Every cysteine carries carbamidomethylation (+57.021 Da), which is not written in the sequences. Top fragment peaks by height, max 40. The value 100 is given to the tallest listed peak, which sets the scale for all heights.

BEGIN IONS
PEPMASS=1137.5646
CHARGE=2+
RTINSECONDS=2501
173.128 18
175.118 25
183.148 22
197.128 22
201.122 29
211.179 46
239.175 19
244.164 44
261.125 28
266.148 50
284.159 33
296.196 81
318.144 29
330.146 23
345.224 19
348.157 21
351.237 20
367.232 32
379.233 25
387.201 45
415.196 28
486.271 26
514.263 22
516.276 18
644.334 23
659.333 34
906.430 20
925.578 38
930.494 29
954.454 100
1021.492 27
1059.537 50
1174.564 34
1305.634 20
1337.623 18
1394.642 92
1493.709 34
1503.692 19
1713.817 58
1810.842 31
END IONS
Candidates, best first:
#1 [Delta:H(2)C(2)]-LVGAPPGYVGYDEGGQLTEAVR - more likely than not
Identified fragments:
175.12,y1
211.18,a2
239.18,b2
266.15,APP internal
296.20,b3
318.14,PGY internal
345.22,y3
367.23,b4
415.20,PPGY internal
514.26,PPGYV internal
930.49,y9
954.45,y18^2
1059.54,y10
1174.56,y11
1337.62,y12
1394.64,y13
1493.71,y14
1713.82,y16
1810.84,y17

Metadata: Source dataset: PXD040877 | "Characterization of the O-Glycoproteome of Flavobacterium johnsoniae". The sample under study is from Flavobacterium johnsoniae UW101. The sample: strain: UW101; material: soluble fraction; extract: SDS-PAGE gel bands, trypsin digest. enzyme=trypsin. The experiment used Orbitrap Fusion Lumos as its mass spectrometer.